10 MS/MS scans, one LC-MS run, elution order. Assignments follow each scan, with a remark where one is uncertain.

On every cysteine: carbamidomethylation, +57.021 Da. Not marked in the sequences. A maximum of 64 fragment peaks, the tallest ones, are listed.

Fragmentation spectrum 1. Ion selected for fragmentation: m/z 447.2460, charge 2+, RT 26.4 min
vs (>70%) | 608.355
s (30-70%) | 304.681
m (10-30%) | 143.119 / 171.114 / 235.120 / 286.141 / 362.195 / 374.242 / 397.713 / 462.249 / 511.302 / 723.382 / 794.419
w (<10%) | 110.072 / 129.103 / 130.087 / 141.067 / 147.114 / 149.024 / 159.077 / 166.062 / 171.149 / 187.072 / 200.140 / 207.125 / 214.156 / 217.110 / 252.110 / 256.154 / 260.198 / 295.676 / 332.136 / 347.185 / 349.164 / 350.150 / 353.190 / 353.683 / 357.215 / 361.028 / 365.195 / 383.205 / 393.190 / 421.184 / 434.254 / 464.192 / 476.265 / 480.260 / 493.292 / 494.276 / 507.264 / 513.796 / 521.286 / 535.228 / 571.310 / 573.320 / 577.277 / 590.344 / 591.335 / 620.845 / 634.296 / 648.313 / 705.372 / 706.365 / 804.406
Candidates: {"VADPHNLK": 0.99}
Identified fragments:
y1 +K 147.11
y2 +L 260.20
y3 +N 374.24
y4 +H 511.30
y4++ 256.15
y5 +P 608.36
y5++ 304.68
y6 +D 723.38
y6++ 362.20
y7 +A 794.42
y7++ 397.71
b2 +VA 171.11
b3 +D 286.14
b6 +PHN 634.30
y1-H2O 129.10
y1-NH3 130.09
y3-NH3 357.22
y4-H2O 493.29
y4-NH3 494.28
y6-H2O 705.37
y6-H2O++ 353.19
y6-NH3++ 353.68
a2 143.12
internal-AD-CO 159.08
internal-AD 187.07
internal-PH-CO 207.13
internal-PH 235.12
internal-HN 252.11
internal-PHN 349.16
internal-DPH 350.15
internal-HNL 365.20
internal-ADPH 421.18
internal-PHNL 462.25
internal-DPHN 464.19
imm H 110.07

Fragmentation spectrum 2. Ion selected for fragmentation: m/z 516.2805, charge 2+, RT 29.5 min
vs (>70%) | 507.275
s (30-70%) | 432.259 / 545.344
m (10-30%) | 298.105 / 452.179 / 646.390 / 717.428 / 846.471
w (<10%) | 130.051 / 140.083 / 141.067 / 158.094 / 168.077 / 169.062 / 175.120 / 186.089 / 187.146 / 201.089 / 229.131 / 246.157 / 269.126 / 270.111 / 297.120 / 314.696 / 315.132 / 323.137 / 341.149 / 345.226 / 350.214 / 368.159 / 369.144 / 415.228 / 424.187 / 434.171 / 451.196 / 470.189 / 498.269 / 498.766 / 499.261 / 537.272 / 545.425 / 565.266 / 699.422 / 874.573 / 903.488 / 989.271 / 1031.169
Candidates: {"QGEATLSVAR": 0.99}
Identified fragments:
y1 +R 175.12
y2 +A 246.16
y3 +V 345.23
y4 +S 432.26
y5 +L 545.34
y6 +T 646.39
y7 +A 717.43
y8 +E 846.47
y9 +G 903.49
b2 +QG 186.09
b3 +E 315.13
y2-NH3 229.13
y4-NH3 415.23
y6-H2O++ 314.70
y7-H2O 699.42
y7-H2O++ 350.21
b2-H2O 168.08
b2-NH3 169.06
b3-H2O 297.12
b3-NH3 298.11
b4-H2O 368.16
b4-NH3 369.14
b5-NH3 470.19
a2 158.09
p-H2O++ 507.28
internal-EA 201.09

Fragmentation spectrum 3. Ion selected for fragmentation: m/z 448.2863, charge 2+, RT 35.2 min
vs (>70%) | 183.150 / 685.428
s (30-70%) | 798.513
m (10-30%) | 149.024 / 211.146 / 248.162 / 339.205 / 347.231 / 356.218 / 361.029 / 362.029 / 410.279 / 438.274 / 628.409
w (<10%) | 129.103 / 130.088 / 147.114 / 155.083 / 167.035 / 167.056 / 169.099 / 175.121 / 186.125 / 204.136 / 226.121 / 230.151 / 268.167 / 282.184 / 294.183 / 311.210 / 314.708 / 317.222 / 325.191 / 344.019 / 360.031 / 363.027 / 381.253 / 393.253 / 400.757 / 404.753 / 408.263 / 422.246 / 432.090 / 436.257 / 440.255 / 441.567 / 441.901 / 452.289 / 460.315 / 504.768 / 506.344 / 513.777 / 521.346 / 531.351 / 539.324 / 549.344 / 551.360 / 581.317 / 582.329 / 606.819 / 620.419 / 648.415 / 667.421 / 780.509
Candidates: {"PLGPALVTK": 0.99}
Identified fragments:
y1 +K 147.11
y2 +T 248.16
y3 +V 347.23
y4 +L 460.32
y5 +A 531.35
y6 +P 628.41
y6++ 314.71
y7 +G 685.43
y8 +L 798.51
b2 +PL 211.15
b3 +G 268.17
b5 +PA 436.26
b6 +L 549.34
b7 +V 648.42
y1-H2O 129.10
y1-NH3 130.09
y2-H2O 230.15
y7-H2O 667.42
y8-H2O 780.51
a2 183.15
a5 408.26
a6 521.35
a7 620.42
internal-GP 155.08
internal-PA 169.10
internal-GPA 226.12
internal-PAL 282.18
internal-LGPA 339.21
internal-PALV 381.25

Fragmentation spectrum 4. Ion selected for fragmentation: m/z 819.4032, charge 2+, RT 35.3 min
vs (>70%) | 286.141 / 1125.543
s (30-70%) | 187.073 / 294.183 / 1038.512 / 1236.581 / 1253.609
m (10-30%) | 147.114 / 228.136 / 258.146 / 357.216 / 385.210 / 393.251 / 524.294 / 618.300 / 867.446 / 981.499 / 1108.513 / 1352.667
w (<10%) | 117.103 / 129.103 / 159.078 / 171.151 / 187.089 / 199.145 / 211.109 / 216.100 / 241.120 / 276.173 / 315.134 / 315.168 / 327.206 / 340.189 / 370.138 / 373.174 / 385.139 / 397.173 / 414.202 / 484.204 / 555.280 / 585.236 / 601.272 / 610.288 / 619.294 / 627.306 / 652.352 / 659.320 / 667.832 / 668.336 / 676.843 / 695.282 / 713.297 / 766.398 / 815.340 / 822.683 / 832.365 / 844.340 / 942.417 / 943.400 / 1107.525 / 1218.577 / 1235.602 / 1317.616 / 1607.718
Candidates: {"GEVVQSGNTNQMVFK": 0.99}
Identified fragments:
y1 +K 147.11
y2 +F 294.18
y3 +V 393.25
y4 +M 524.29
y5 +Q 652.35
y6 +N 766.40
y7 +T 867.45
y8 +N 981.50
y9 +G 1038.51
y10 +S 1125.54
y11 +Q 1253.61
y11++ 627.31
y12 +V 1352.67
y12++ 676.84
b2 +GE 187.07
b3 +V 286.14
b4 +V 385.21
y1-H2O 129.10
y2-H2O 276.17
y10-H2O 1107.53
y10-NH3 1108.51
y11-H2O 1235.60
y11-NH3 1236.58
y11-H2O++ 618.30
y12-H2O++ 667.83
a2 159.08
a3 258.15
a4 357.22
internal-VV-CO 171.15
internal-VV 199.15
internal-QS 216.10
internal-VQ 228.14
internal-VQS 315.17
internal-VVQ 327.21

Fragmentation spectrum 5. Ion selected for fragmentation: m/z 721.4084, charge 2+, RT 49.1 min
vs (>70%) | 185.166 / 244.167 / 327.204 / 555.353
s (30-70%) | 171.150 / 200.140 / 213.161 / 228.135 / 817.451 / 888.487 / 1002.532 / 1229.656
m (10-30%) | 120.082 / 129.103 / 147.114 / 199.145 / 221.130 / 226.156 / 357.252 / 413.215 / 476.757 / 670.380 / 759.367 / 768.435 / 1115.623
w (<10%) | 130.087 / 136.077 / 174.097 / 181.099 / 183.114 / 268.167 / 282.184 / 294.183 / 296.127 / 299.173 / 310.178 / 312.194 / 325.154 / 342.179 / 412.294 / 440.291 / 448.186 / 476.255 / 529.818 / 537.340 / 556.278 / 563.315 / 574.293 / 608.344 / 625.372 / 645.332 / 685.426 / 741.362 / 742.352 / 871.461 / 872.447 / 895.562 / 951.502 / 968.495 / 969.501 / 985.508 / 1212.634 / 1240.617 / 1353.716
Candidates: {"VINLNAFDPTLPK": 0.99}
Identified fragments:
y1 +K 147.11
y2 +P 244.17
y3 +L 357.25
y5 +PT 555.35
y6 +D 670.38
y7 +F 817.45
y8 +A 888.49
y9 +N 1002.53
y10 +L 1115.62
y11 +N 1229.66
b2 +VI 213.16
b3 +N 327.20
b4 +L 440.29
b6 +NA 625.37
y1-H2O 129.10
y1-NH3 130.09
y2-H2O 226.16
y5-H2O 537.34
y8-NH3 871.46
y9-NH3 985.51
y11-NH3 1212.63
b3-NH3 310.18
b6-NH3 608.34
a2 185.17
a4 412.29
internal-IN-CO 200.14
internal-IN 228.14
internal-PTL-H2O 294.18
internal-LNA 299.17
internal-PTL 312.19
internal-NLN 342.18
internal-NLNA 413.22
internal-NAFD 448.19
imm F 120.08

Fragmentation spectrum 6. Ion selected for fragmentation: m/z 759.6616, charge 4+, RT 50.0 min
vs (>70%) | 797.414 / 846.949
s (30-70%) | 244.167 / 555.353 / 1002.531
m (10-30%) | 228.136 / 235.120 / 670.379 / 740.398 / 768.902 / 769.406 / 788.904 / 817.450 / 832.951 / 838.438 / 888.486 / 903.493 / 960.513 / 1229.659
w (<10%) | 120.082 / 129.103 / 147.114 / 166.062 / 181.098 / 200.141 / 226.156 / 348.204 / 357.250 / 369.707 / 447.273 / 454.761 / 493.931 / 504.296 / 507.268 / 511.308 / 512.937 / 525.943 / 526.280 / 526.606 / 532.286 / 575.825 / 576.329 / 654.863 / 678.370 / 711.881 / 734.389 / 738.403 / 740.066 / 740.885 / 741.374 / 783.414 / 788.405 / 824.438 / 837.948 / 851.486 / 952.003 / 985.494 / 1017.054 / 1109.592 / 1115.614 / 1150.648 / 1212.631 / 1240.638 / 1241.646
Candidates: {"PHLVGPHLGLETGNGGGVINLNAFDPTLPK selected as M+1": 0.90}
Identified fragments:
y1 +K 147.11
y2 +P 244.17
y3 +L 357.25
y5 +PT 555.35
y6 +D 670.38
y7 +F 817.45
y8 +A 888.49
y9 +N 1002.53
y10 +L 1115.61
y11 +N 1229.66
b2 +PH 235.12
b3 +L 348.20
b4 +V 447.27
b5 +G 504.30
b7 +PH 738.40
b7++ 369.71
b8 +L 851.49
b9++ +G 454.76
b10++ +L 511.31
b11 +E 1150.65
b11++ 575.83
b13++ +TG 654.86
b14++ +N 711.88
b15++ +G 740.40
b15+++ 493.93
b16++ +G 768.90
b16+++ 512.94
b17++ +G 797.41
b18++ +V 846.95
b19++ +I 903.49
b20++ +N 960.51
b21++ +L 1017.05
b21+++ 678.37
b23++ +NA 1109.59
b23+++ 740.07
b25++ +FD 1240.64
y1-H2O 129.10
y2-H2O 226.16
y11-NH3 1212.63
b17-H2O++ 788.41
b17-NH3++ 788.90
b18-H2O++ 837.95
b18-NH3++ 838.44
b20-NH3++ 952.00
internal-IN-CO 200.14
internal-IN 228.14
imm F 120.08
b11++ isotope 576.33
b16++ isotope 769.41

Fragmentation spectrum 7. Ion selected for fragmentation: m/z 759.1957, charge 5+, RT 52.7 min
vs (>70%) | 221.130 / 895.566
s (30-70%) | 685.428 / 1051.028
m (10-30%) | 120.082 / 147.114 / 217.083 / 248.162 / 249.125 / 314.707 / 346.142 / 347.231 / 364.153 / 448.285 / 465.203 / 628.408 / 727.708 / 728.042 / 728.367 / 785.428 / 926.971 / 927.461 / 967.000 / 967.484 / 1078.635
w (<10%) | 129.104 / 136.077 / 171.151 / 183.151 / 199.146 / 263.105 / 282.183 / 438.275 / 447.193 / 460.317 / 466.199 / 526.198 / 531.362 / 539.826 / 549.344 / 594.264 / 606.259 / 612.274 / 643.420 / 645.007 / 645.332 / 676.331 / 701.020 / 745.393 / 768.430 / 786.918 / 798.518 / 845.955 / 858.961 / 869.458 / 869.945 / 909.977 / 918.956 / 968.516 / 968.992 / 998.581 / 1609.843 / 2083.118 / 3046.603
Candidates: {"ARDWQMRRN(deam)GKQWLLGKTFDTFCPLGPALVTK": 0.60, "ARDWQMRRNGKQWLLGKTFDTFCPLGPALVTK selected as M+1": 0.10, "ARDWQMRRNGKQ(deam)WLLGKTFDTFCPLGPALVTK": 0.10, "ARDWQ(deam)MRRNGKQWLLGKTFDTFCPLGPALVTK": 0.05}
Identified fragments under the best match:
y1 +K 147.11
y2 +T 248.16
y3 +V 347.23
y4 +L 460.32
y6 +PA 628.41
y6++ 314.71
y7 +G 685.43
y8 +L 798.52
y9 +P 895.57
y9++ 448.29
y1-H2O 129.10
internal-PAL 282.18
internal-TFD-H2O 346.14
internal-TFD 364.15
internal-TFDT 465.20
internal-PLGPAL 549.34
imm F 120.08

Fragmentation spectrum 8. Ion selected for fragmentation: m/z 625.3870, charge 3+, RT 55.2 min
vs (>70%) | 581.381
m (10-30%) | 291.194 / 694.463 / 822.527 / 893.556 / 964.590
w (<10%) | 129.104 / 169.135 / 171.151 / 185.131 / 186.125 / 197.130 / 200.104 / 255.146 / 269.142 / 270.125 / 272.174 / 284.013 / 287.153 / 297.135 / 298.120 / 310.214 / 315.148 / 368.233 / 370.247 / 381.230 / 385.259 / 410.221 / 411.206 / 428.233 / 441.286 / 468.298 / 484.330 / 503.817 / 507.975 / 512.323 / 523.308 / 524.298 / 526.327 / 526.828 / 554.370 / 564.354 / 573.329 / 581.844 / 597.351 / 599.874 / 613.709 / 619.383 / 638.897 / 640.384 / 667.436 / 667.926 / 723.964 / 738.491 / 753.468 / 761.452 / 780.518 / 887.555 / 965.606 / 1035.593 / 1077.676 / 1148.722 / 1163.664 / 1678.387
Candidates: {"(carb)-LSVARRALAAQLPVLPR": 0.99}
Identified fragments:
y2 +PR 272.17
y3 +L 385.26
y4 +V 484.33
y5 +P 581.38
y5++ 291.19
y6 +L 694.46
y7 +Q 822.53
y8 +A 893.56
y9 +A 964.59
y10 +L 1077.68
y11 +A 1148.72
b10++ 526.83
y2-NH3 255.15
y3-NH3 368.23
y5-NH3 564.35
b10-NH3 1035.59
b11-NH3 1163.66
b11-H2O++ 581.84
a1 129.10
p-H2O+++ 619.38
internal-PV-CO 169.14
internal-AL 185.13
internal-PV 197.13
internal-AQ 200.10
internal-LPV 310.21

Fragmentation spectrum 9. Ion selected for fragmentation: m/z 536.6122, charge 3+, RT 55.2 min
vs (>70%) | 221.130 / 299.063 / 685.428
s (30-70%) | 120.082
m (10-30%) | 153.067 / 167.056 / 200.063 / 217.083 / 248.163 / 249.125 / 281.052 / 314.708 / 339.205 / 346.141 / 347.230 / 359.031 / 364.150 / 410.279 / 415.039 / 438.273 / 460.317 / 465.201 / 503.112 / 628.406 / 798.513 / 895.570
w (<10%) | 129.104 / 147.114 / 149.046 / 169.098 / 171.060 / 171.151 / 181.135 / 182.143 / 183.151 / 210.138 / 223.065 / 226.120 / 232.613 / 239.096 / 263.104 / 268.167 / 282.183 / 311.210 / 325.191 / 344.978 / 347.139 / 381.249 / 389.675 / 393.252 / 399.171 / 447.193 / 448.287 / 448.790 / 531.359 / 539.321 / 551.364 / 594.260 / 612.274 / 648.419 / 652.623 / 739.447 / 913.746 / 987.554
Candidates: {"(ac)-FDTFCPLGPALVTK": 0.99}
Identified fragments:
y1 +K 147.11
y2 +T 248.16
y3 +V 347.23
y4 +L 460.32
y5 +A 531.36
y6 +P 628.41
y6++ 314.71
y7 +G 685.43
y8 +L 798.51
y9 +P 895.57
y9++ 448.29
y1-H2O 129.10
internal-GPA 226.12
internal-PLG 268.17
internal-PAL 282.18
internal-LGPA 339.21
internal-DTF-H2O 346.14
internal-DTF 364.15
imm F 120.08
y9++ isotope 448.79

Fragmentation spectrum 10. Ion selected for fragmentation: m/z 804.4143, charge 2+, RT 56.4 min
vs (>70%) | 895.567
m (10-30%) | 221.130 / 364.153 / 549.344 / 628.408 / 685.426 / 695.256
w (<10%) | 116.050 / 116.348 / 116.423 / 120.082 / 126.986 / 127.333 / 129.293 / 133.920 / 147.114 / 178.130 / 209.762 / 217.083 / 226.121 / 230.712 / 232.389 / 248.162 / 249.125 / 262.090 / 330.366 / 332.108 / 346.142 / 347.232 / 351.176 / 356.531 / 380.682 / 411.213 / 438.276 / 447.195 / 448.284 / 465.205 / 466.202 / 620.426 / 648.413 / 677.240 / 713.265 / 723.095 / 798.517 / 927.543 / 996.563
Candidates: {"(ac)-FDTFCPLGPALVTK": 0.99}
Identified fragments:
y1 +K 147.11
y2 +T 248.16
y3 +V 347.23
y6 +PAL 628.41
y7 +G 685.43
y8 +L 798.52
y9 +P 895.57
y9++ 448.28
b5 713.27
b5-H2O 695.26
internal-DT 217.08
internal-TF-CO 221.13
internal-GPA 226.12
internal-TF 249.13
internal-DTF-H2O 346.14
internal-DTF 364.15
internal-PLGPAL 549.34
imm F 120.08

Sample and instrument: Derived from Homo sapiens. Dissociation method: HCD.